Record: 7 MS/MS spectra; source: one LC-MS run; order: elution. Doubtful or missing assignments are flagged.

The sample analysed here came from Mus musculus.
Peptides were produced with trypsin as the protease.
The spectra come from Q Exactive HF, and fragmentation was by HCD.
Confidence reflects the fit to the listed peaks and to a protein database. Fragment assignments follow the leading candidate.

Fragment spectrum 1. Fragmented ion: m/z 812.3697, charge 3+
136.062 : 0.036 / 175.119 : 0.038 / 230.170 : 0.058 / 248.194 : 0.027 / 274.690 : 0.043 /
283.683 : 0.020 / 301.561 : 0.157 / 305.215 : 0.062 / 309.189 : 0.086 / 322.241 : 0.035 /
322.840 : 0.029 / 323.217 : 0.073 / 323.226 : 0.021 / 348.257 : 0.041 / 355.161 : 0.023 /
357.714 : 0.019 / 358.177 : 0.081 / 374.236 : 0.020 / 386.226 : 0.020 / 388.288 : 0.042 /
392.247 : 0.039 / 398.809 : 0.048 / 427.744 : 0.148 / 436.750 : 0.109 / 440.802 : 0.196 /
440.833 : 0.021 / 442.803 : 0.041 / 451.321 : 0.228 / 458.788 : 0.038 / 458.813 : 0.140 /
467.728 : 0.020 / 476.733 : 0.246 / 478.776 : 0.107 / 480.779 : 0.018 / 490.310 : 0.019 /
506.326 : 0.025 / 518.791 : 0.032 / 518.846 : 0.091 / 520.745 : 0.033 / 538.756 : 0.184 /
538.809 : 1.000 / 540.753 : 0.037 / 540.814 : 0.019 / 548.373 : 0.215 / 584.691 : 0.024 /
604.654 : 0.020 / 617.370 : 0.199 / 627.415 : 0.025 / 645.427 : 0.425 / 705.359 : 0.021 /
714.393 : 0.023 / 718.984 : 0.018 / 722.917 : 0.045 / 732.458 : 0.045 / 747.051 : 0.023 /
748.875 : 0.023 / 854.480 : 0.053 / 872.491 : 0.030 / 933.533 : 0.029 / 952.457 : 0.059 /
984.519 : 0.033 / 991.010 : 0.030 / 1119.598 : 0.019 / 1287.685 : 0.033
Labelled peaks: none made
Possible sequences: none found

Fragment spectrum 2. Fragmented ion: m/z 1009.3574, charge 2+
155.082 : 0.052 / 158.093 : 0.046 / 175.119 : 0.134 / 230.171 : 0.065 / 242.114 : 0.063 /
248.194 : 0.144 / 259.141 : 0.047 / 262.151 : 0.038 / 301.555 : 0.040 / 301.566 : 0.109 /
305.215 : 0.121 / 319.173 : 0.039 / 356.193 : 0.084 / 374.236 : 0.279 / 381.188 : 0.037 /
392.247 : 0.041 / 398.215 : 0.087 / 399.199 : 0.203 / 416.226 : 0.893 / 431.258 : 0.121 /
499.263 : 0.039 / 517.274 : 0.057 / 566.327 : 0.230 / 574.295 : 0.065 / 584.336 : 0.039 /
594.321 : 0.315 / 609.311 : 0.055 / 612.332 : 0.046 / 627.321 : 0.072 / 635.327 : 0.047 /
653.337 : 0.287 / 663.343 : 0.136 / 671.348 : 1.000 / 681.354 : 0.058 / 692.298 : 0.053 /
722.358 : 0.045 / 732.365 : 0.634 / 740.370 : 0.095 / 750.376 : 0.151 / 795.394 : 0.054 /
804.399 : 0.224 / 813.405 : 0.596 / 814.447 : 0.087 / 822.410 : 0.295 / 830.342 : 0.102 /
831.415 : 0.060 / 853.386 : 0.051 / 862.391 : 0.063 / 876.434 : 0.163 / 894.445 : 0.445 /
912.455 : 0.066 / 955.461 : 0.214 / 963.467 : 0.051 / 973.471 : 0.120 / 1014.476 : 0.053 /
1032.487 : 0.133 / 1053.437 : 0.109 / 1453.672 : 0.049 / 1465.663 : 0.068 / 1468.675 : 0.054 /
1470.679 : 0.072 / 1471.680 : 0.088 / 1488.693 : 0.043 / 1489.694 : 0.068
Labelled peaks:
175.12 y1
262.15 y2
319.17 y3
416.23 y4
517.27 y5
574.30 y6
671.35 y7
692.30 b3
158.09 y1-17
398.22 y4-18
399.20 y4-17
499.26 y5-18
653.34 y7-18
740.37 y8-98
894.45 y10-98
431.26 b2-98
594.32 b3-98
155.08 int PG
242.11 int PGS
305.22 tag ion
Possible sequences:
* [TMTpro]-S[Phospho]GYS[Phospho]S[Phospho]PGS[Phospho]PGTPGSR (70%)
* [TMTpro]-SGY[Phospho]S[Phospho]S[Phospho]PGS[Phospho]PGTPGSR (15%)
Same sequence; the site is what is uncertain.
Protein: Microtubule-associated protein tau (Mapt, P10637); Location: 487-501; Species: Mus musculus

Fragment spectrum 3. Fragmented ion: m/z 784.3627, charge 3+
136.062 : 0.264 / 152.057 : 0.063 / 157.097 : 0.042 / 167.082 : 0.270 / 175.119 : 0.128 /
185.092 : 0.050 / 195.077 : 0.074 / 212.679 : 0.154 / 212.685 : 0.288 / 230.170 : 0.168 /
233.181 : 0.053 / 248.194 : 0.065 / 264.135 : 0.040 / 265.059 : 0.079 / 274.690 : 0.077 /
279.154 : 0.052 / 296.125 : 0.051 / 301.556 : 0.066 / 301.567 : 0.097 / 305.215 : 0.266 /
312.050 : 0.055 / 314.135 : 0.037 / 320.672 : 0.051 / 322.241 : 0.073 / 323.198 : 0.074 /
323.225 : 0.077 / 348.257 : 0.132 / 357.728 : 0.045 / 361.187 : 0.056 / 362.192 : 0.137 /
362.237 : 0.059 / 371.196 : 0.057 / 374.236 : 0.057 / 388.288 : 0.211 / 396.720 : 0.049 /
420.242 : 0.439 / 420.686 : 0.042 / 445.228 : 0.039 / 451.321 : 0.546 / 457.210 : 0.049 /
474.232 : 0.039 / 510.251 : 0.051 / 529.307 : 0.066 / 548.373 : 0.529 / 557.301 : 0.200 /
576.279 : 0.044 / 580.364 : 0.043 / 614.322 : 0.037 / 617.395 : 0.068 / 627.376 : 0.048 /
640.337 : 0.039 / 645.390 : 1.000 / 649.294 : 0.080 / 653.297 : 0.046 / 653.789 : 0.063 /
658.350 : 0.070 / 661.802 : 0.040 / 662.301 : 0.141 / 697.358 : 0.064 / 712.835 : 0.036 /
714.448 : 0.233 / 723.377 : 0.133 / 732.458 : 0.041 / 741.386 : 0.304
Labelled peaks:
451.32 y1
548.37 y2
274.69 y2^2
420.24 b1
557.30 b2
279.15 b2^2
658.35 b3
617.40 y3-98
697.36 y3-18
714.45 y4-98
357.73 y4-98^2
640.34 b3-18
320.67 b3-18^2
741.39 b4-98
371.20 b4-98^2
529.31 a2
296.13 int PSE-18
314.14 int PSE
305.22 tag ion
Possible sequences:
* [TMTpro]-DHTT[Phospho]PSENGDVPS[Phospho]PK[TMTpro] picked at isotope +2 (70%)

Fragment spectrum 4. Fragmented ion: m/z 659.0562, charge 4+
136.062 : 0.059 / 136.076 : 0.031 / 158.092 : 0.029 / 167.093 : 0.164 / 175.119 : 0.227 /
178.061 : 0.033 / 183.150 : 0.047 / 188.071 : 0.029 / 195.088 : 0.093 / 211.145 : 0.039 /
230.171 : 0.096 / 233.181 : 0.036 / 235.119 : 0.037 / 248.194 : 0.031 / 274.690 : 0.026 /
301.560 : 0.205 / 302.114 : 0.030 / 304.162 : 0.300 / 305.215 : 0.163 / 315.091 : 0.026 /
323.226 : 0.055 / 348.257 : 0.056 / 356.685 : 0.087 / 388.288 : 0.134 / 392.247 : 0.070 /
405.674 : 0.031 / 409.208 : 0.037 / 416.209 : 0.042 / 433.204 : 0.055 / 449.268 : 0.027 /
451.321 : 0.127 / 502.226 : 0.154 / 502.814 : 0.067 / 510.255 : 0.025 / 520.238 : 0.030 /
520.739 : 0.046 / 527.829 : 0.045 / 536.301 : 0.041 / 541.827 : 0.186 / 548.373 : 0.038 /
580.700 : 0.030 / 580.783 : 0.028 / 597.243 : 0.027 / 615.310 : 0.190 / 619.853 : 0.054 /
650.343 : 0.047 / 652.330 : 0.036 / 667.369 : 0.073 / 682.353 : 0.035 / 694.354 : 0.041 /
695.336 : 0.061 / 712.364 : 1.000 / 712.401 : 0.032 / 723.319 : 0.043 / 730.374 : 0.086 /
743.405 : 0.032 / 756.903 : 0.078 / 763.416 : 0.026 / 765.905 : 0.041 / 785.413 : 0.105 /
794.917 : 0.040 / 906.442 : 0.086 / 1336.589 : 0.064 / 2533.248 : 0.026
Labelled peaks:
175.12 y1
304.16 y2
433.20 y3
405.67 y6^2
392.25 b1
449.27 b2
536.30 b3
650.34 b4
541.83 b5^2
158.09 y1-17
502.23 y4-98
615.31 y5-98
712.36 y6-98
356.69 y6-98^2
906.44 y8-98
619.85 b7-98^2
765.91 b9-98^2
167.09 int GH-28
183.15 int PL-28
195.09 int GH
211.15 int PL
235.12 int HP
136.08 imm(Y)
305.22 tag ion
Possible sequences:
* [TMTpro]-SGSNK[TMTpro]SS[Phospho]YEGHPLS[Phospho]EER picked at isotope +1 (60%)
* [TMTpro]-SGSNK[TMTpro]S[Phospho]SYEGHPLS[Phospho]EER picked at isotope +1 (35%)
Same sequence; the site is what is uncertain.
Protein: Secretogranin-1 (Chgb, P16014); Location: 295-311; Species: Mus musculus

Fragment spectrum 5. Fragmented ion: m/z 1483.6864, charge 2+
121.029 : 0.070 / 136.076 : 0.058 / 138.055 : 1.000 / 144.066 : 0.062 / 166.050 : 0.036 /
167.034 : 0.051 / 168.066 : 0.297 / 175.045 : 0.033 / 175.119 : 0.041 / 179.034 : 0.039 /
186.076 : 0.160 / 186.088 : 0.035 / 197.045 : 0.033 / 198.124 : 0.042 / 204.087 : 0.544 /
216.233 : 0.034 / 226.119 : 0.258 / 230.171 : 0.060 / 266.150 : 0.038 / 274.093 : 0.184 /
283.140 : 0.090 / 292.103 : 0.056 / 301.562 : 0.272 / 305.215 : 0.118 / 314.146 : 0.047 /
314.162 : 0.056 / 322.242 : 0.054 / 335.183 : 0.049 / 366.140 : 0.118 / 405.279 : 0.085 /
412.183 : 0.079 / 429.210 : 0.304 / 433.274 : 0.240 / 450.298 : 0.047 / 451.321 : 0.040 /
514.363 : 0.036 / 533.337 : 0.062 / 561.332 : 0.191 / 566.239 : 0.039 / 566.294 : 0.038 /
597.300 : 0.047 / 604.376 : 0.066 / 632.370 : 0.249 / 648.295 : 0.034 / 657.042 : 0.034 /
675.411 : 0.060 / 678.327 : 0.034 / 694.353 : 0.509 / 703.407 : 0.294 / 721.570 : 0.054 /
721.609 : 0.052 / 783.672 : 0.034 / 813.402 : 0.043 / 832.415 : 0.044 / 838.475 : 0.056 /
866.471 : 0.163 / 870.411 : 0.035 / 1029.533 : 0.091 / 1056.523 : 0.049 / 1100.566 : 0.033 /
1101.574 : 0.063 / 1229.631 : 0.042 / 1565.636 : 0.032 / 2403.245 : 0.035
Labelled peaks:
429.21 y4
597.30 y6
694.35 y7
1056.52 y10
433.27 b1
561.33 b2
632.37 b3
703.41 b4
866.47 b5
1029.53 b6
1100.57 b7
186.09 y2-18
314.15 y3-18
412.18 y4-17
405.28 a1
533.34 a2
604.38 a3
675.41 a4
838.48 a5
266.15 int PPA
283.14 int PQG
136.08 imm(Y)
305.22 tag ion
1101.57 b7 13C
Possible sequences:
* [TMTpro]-QQAAYYAQTS[Phospho]PQGMPQHPPAPQGQ picked at isotope +1 (45%)
* [TMTpro]-QQAAYYAQT[Phospho]SPQGMPQHPPAPQGQ picked at isotope +1 (35%)
* [TMTpro]-QQAAYYAQ[Deamidated]T[Phospho]SPQGMPQHPPAPQGQ (5%)
Protein: Far upstream element-binding protein 1 (Fubp1, A0A0G2JGW9); Location: 620-643; Species: Mus musculus

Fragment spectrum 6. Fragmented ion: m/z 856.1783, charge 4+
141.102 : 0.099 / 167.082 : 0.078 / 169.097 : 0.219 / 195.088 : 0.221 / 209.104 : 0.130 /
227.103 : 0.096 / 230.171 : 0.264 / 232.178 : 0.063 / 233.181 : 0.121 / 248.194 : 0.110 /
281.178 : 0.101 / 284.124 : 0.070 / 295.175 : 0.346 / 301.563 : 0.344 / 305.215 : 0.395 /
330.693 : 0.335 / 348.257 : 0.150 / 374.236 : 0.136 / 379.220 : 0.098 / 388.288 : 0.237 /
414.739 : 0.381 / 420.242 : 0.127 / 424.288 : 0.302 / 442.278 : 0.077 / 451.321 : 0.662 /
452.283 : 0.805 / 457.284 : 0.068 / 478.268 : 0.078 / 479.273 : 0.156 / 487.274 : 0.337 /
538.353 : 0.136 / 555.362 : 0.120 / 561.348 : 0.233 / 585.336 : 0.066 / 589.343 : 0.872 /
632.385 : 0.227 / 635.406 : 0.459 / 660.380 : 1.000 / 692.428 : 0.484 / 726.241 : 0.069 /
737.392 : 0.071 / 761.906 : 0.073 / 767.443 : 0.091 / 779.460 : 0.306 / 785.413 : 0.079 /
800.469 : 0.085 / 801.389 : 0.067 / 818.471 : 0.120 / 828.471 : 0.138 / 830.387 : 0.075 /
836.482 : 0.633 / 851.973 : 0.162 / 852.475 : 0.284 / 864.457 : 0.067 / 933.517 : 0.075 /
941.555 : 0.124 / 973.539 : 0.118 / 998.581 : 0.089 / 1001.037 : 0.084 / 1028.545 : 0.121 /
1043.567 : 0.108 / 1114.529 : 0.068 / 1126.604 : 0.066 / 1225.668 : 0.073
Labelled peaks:
451.32 y1
538.35 y2
635.41 y3
692.43 y4
779.46 y5
836.48 y6
973.54 y7
487.27 y7^2
585.34 y9^2
452.28 b1
589.34 b2
295.18 b2^2
660.38 b3
330.69 b3^2
379.22 b4^2
828.47 b5
414.74 b5^2
941.56 b6
998.58 b7
818.47 y6-18
478.27 y7-18^2
801.39 y13-18^2
851.97 b14-98^2
424.29 a1
561.35 a2
632.39 a3
141.10 int AP-28
169.10 int AP
195.09 int HG
209.10 int HA
227.10 int PE
284.12 int GPE
305.22 tag ion
852.48 b14-98^2 13C
Possible sequences:
* [TMTpro]-FHAPALGPEPAART[Phospho]PEGS[Phospho]PVHGSGPSK[TMTpro] picked at isotope +2 (99%)
Protein: Adenomatous polyposis coli protein 2 (Apc2, Q9Z1K7); Location: 91-117; Species: Mus musculus

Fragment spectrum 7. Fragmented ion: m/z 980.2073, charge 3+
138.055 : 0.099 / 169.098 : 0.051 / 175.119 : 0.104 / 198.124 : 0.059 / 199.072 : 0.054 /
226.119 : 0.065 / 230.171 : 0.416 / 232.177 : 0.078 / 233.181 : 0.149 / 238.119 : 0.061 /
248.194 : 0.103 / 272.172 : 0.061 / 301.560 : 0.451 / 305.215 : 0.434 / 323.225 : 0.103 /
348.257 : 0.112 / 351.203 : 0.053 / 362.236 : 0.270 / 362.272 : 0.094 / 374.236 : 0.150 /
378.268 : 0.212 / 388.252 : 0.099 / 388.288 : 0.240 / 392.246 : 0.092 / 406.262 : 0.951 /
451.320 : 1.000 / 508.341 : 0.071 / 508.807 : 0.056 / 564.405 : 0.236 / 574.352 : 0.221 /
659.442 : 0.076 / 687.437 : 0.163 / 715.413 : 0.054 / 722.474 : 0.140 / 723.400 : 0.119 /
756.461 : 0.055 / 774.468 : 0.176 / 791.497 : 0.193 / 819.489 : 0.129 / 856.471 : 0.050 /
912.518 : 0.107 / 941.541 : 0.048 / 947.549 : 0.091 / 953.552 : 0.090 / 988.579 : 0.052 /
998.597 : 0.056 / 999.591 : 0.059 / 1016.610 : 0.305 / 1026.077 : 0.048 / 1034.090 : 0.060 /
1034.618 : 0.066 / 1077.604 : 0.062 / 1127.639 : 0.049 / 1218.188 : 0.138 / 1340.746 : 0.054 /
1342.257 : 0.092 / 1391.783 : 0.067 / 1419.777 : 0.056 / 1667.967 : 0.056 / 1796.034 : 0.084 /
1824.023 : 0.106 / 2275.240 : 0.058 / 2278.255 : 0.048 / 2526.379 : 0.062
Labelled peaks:
451.32 y1
564.41 y2
722.47 y4
406.26 b1
574.35 b3
687.44 b4
774.47 b5
1824.02 b14
912.52 b14^2
791.50 y5-98
1016.61 y7-98
508.81 y7-98^2
756.46 b5-18
378.27 a1
659.44 a4
1796.03 a14
169.10 int PA
198.12 int PQ-28
226.12 int PQ
305.22 tag ion
Possible sequences:
* [TMTpro]-TPALSPQRPLTTQQPQS[Phospho]GTLK[TMTpro] picked at isotope +1 (95%)
Protein: Synapsin-2 (Syn2, Q64332); Location: 422-442; Species: Mus musculus